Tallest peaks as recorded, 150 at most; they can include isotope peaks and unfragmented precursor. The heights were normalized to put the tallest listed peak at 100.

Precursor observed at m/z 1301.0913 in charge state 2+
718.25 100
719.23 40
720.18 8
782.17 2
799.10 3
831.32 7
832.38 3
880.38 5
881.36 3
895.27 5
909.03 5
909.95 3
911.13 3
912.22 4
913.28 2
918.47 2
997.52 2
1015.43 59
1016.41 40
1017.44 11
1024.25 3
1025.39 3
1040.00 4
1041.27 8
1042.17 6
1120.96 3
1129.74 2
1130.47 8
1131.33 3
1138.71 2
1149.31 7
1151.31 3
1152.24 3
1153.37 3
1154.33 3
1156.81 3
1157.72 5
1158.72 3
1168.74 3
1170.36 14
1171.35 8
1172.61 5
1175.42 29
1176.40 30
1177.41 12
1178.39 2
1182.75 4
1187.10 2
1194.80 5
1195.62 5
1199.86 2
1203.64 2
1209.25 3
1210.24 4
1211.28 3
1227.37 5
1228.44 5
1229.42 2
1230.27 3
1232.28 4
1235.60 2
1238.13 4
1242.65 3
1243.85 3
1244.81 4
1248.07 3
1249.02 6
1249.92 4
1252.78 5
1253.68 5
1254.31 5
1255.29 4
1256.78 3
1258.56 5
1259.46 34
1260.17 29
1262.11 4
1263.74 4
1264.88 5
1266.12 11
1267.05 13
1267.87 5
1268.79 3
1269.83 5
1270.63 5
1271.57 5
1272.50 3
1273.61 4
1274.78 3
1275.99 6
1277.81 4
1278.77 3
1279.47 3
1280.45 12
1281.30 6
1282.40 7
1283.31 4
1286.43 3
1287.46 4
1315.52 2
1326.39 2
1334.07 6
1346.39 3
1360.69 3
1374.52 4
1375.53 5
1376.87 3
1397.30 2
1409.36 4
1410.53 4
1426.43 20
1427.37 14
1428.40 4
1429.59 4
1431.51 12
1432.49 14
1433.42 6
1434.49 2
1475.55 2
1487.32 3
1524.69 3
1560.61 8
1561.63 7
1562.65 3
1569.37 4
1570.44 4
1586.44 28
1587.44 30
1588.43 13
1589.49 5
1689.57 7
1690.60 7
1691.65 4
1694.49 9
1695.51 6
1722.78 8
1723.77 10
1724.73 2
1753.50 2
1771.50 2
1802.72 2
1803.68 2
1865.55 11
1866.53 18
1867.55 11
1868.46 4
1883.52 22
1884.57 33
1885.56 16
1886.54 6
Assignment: [Carbamidomethyl]-GVFC[Carbamidomethyl]DYLEEGAQC[Carbamidomethyl]PSLPSYVPR
Match confidence: 35%
Peak annotations:
ion	m/z
y6	718.25
y6 13C	719.23
b6	799.10
y7	831.32
y7 13C	832.38
b7	912.22
b7 13C	913.28
y9	1015.43
y9 13C	1016.41
b8	1041.27
b8 13C	1042.17
b9	1170.36
b9 13C	1171.35
y10	1175.42
b10-H2O	1209.25
b10	1227.37
b10 13C	1228.44
b11-H2O	1280.45
b11-H2O 13C	1281.30
y11-NH3	1286.43
y12	1374.52
b12	1426.43
b12 13C	1427.37
y13	1431.51
y14	1560.61
y14 13C	1561.63
b13	1586.44
b13 13C	1587.44
y15	1689.57
y15 13C	1690.60
b15-NH3	1753.50
y16	1802.72
y16 13C	1803.68
b16-H2O	1865.55
b16-NH3	1866.53
b16-NH3 13C	1867.55
b16	1883.52

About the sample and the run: Digestion of the proteins employed trypsin. These are CID spectra. Fragment tolerance: 0.5 m/z.